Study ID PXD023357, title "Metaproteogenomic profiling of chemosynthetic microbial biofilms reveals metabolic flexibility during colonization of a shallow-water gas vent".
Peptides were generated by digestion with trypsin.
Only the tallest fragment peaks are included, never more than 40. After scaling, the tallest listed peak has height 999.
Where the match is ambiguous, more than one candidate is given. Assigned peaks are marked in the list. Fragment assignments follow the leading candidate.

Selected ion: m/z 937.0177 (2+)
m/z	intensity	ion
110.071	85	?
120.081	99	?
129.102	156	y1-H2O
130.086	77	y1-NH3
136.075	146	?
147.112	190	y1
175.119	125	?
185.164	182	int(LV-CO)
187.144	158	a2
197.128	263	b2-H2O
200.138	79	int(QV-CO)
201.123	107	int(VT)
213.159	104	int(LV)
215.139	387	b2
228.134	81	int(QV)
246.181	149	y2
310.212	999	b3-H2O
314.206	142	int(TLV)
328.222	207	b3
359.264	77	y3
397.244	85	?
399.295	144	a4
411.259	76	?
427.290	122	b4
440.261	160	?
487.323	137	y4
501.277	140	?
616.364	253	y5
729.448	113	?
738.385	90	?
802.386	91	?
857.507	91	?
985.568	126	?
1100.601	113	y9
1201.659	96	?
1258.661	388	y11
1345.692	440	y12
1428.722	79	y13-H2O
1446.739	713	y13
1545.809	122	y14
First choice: LTLVTSGTEQQVEQIVK
Estimated probability: 0.99
Explained intensity: 79%
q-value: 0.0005
Neutral mass: 1872.021 Da